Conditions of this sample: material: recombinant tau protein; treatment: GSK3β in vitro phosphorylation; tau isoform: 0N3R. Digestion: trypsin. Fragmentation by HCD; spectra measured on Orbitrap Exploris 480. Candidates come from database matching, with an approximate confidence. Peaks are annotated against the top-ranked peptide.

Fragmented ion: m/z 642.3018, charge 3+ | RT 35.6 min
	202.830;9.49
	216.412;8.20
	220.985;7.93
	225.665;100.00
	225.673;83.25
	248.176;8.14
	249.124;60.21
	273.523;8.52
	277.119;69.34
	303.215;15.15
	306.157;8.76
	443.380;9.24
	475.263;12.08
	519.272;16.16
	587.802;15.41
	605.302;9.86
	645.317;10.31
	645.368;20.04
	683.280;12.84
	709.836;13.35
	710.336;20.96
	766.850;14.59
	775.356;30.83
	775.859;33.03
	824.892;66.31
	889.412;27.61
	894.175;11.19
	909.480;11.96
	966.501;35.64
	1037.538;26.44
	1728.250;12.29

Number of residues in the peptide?
Number of residues: 17.

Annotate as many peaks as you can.
mz,ion
303.215,y2 +RK
475.263,y4 +GD
645.368,y6 +GL
909.480,y8 +TY
966.501,y9 +G
1037.538,y10 +A
519.272,y10 2+
587.802,y11 2+ +H
645.317,y12 2+ +D
709.836,y13 2+ +E
775.356,y14 2+ +M
824.892,y15 2+ +V
889.412,y16 2+ +E
277.119,b2 +FE
766.850,y14-NH3 2+
249.124,a2
710.336,y13 2+ isotope
775.859,y14 2+ isotope

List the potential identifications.
FEVMEDHAGTYGLGDRK
Match probability: 0.99
Lower-ranked matches: n/a

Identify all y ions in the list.
y2, y4, y6, y8, y9, y10, y11, y12, y13, y14, y15 and y16.

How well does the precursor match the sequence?
Calculation gives m/z 642.3001, hence an error of +2.6 ppm.

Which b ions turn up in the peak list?
b2.